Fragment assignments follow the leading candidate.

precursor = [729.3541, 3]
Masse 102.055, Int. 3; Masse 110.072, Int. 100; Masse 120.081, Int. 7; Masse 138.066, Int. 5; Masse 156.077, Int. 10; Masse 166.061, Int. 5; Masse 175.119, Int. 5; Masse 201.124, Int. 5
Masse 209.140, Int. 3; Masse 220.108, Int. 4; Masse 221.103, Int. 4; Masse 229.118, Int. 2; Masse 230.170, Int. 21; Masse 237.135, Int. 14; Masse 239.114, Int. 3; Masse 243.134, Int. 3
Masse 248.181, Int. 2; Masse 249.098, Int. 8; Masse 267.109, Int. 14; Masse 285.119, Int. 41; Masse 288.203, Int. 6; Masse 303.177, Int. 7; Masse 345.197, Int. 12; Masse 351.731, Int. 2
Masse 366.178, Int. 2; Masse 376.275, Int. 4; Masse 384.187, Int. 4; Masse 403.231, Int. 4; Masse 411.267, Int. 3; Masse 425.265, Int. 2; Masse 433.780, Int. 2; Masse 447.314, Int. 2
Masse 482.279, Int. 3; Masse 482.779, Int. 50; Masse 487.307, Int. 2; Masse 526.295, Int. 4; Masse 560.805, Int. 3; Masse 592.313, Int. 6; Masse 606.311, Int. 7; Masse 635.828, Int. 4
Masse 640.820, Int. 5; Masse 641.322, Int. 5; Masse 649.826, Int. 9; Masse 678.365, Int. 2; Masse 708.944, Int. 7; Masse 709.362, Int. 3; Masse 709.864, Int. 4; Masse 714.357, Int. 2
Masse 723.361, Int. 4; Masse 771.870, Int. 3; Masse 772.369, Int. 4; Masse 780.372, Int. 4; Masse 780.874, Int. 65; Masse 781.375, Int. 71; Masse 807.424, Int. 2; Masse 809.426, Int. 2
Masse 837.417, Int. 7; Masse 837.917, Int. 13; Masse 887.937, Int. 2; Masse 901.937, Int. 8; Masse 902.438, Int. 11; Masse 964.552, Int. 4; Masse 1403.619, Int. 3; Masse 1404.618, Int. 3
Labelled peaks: [(102.055, "imm. E"), (110.072, "imm. H"), (120.081, "imm. F"), (201.124, "internal DL-CO"), (209.140, "internal VH-CO"), (229.118, "internal DL"), (230.170, "tag ion"), (237.135, "internal VH"), (243.134, "internal LE"), (267.109, "y2-H2O"), (285.119, "y2"), (345.197, "b1"), (351.731, "b2^2"), (366.178, "y3-H2O"), (384.187, "y3"), (425.265, "b3^2"), (482.779, "b4^2"), (526.295, "b5^2"), (606.311, "b6^2"), (640.820, "b7-H2O^2"), (641.322, "b7-H2O^2 iso1"), (649.826, "b7^2"), (714.357, "b8-H2O^2"), (723.361, "b8^2"), (771.870, "b9-H2O^2"), (772.369, "b9-H2O^2 iso1"), (780.874, "b9^2"), (781.375, "b9^2 iso1"), (837.417, "b10^2"), (837.917, "b10^2 iso1"), (901.937, "b11^2"), (902.438, "b11^2 iso1"), (964.552, "b4")]
Top hit: [+229.1629]-DK[+229.1629]FDSC[+57.0215]SFDLEVHE
Assignment confidence: 99%
Elemental formula: C90[13C]8H146N20[15N]2O32S; Monoisotopic mass: 2185.0403 Da; Explained intensity: 80%; Source protein: Myosin-binding protein C, slow-type (Mybpc1, A0A571BEN1); Taxon: Mus musculus; Neutral mass: 2185.040 Da; Peptide ends: one end was not made by the enzyme; Order not shown by the fragments: H13-E14

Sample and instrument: Origin (species): Mus musculus. The sample: strain: C57BL/6 background; material: tibialis anterior muscle; health: mixed: healthy and Duchenne muscular dystrophy models; time: 16 weeks of age; multiplexed genotypes: wild type, mdx, mdx52 (3 mice each); fraction: IEF fraction 19. The peptides come from proteins digested with trypsin. For these measurements the instrument was Q Exactive and fragmentation was done by HCD.